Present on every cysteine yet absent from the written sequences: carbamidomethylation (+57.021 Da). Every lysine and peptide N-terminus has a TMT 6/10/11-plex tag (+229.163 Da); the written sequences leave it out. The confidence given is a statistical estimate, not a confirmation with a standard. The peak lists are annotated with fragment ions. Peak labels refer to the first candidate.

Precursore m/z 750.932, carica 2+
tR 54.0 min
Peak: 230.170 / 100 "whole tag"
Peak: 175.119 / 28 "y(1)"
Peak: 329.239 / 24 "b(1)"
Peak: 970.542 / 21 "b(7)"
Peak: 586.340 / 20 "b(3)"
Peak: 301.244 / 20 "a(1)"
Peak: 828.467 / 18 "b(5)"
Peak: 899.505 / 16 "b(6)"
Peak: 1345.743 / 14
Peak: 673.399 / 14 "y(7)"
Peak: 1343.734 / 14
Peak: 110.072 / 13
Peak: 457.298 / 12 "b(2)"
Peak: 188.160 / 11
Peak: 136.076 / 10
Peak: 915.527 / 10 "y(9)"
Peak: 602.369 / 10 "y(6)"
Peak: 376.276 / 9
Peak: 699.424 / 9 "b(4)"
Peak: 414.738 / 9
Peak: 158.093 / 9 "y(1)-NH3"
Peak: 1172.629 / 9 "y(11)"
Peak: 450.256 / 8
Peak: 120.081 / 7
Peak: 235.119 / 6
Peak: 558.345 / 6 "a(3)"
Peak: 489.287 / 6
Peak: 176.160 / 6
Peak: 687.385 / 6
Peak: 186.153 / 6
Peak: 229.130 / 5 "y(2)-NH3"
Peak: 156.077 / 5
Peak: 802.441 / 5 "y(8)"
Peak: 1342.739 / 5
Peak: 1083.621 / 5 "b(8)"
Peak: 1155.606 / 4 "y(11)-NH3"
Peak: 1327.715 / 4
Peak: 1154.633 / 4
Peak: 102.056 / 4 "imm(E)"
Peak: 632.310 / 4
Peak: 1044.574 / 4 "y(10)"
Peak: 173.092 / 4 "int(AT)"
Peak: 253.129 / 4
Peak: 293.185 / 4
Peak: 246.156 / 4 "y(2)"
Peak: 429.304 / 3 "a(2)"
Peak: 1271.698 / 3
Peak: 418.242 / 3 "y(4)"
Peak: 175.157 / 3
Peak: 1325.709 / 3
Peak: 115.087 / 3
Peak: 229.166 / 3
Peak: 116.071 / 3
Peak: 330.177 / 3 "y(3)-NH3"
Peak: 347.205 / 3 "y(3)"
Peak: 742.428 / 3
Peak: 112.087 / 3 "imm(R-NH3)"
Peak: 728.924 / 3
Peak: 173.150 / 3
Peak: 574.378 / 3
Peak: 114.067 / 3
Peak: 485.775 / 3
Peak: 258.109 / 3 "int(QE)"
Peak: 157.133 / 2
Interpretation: VQELEAALATAR, probability 99%
Matched intensity: 66% | Cleavages seen: 11 of 11 | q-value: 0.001

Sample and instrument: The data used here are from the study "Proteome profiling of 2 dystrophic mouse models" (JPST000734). The sample was taken from Mus musculus. The sample: strain: C57BL/6 background; material: tibialis anterior muscle; health: mixed: healthy and Duchenne muscular dystrophy models; time: 16 weeks of age; multiplexed genotypes: wild type, mdx, mdx52 (3 mice each); fraction: IEF fraction 49. Digested with trypsin. The instrument was Q Exactive, and the fragmentation method was HCD.